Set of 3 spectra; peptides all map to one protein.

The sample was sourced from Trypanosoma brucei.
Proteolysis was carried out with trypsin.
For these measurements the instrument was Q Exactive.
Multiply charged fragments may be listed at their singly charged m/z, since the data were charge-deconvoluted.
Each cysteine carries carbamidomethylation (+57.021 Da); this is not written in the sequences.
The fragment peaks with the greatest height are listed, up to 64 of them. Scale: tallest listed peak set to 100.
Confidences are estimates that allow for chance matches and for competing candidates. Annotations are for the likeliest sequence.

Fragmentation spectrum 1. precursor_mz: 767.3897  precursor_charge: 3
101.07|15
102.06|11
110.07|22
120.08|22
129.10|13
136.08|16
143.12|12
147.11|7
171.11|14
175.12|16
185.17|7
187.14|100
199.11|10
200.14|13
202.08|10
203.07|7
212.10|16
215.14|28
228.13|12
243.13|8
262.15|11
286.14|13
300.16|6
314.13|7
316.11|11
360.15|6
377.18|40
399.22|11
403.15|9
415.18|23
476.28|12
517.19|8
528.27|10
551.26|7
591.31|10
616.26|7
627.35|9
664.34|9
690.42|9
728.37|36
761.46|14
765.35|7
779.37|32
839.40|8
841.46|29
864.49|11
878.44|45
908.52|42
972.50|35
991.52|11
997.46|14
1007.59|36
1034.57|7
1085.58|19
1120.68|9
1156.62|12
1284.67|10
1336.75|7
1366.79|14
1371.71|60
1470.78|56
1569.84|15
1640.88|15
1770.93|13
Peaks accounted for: 175.12 -> y1 +R | 262.15 -> y2 +S | 476.28 -> y4 +TL | 591.31 -> y5 +D | 728.37 -> y6 +H | 841.46 -> y7 +I | 972.50 -> y8 +M | 1085.58 -> y9 +L | 1156.62 -> y10 +A | 1284.67 -> y12 +GA | 1371.71 -> y13 +S | 1470.78 -> y14 +V | 1569.84 -> y15 +V | 1640.88 -> y16 +A | 215.14 -> b2 +TL | 187.14 -> a2 | 143.12 -> internal-AV-CO | 171.11 -> internal-AV | 200.14 -> internal-LN-CO | 202.08 -> internal-NS | 203.07 -> internal-SD | 228.13 -> internal-LN | 300.16 -> internal-EAV | 316.11 -> internal-DEA | 399.22 -> internal-EAVV | 403.15 -> internal-SDEA | 415.18 -> internal-DEAV | 102.06 -> imm(E) | 110.07 -> imm(H)
Putative peptide: TLNSDEAVVSGAALMIHDTLSR
ID confidence: 99%

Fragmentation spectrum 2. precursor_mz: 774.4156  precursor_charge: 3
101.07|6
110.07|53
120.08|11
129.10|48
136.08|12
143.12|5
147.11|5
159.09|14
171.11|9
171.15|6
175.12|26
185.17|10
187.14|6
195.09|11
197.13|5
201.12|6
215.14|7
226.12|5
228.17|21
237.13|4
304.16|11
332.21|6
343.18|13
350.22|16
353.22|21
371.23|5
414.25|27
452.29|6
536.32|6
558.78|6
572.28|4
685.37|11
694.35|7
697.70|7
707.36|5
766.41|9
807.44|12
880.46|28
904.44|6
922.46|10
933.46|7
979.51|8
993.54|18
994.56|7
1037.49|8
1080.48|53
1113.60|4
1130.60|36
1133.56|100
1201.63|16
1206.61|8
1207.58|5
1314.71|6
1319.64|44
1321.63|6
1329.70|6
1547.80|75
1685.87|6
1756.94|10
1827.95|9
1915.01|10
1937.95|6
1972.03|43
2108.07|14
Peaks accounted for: 175.12 -> y1 +R | 536.32 -> y4 +TLF | 766.41 -> y6 +TE | 880.46 -> y7 +N | 993.54 -> y8 +L | 1130.60 -> y9 +H | 1201.63 -> y10 +A | 1314.71 -> y11 +L | 1756.94 -> y16 | 1827.95 -> y17 +A | 1915.01 -> y18 +S | 1972.03 -> y19 +G | 350.22 -> b3 +LVH | 332.21 -> b3-H2O | 185.17 -> a2 | 101.07 -> imm(Q) | 110.07 -> imm(H) | 120.08 -> imm(F)
Putative peptide: LVHGSAAAATQLAHLNTETLFR
ID confidence: 99%

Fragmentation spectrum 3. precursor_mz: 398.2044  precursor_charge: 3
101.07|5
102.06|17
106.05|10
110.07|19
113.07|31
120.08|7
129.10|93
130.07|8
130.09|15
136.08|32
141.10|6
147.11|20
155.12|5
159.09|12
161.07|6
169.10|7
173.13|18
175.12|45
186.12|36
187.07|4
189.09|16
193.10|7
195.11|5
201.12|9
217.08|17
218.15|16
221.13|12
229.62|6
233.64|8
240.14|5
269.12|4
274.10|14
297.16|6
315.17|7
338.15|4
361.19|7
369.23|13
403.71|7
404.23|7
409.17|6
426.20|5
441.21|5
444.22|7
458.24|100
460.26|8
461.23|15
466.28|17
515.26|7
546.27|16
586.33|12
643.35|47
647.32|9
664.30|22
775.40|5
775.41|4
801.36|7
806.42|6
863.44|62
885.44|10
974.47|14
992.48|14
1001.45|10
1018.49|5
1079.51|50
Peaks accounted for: 175.12 -> y1 +R | 361.19 -> y3 +AD | 458.24 -> y4 +P | 229.62 -> y4++ | 586.33 -> y5 +K | 643.35 -> y6 +G | 806.42 -> y7 +Y | 403.71 -> y7++ | 863.44 -> y8 +G | 992.48 -> y9 +E | 1079.51 -> y10 +S | 201.12 -> b2 +LS | 1018.49 -> b10 | 441.21 -> y4-NH3 | 974.47 -> y9-H2O | 885.44 -> b9-H2O | 1001.45 -> b10-NH3 | 173.13 -> a2 | 141.10 -> internal-PA-CO | 169.10 -> internal-PA | 186.12 -> internal-GK | 187.07 -> internal-EG | 189.09 -> internal-SE-CO | 217.08 -> internal-SE | 274.10 -> internal-SEG | 102.06 -> imm(E) | 136.08 -> imm(Y)
Putative peptide: LSEGYGKPADR
ID confidence: 99%

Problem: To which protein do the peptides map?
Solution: Heat shock protein, putative (Tb09.160.3090, Q38F93).

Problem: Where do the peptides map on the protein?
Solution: LVHGSAAAATQLAHLNTETLFR (241-262), LSEGYGKPADR (451-461), TLNSDEAVVSGAALMIHDTLSR (462-483).

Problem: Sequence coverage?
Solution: Sequence coverage: 55/833 residues, 7%.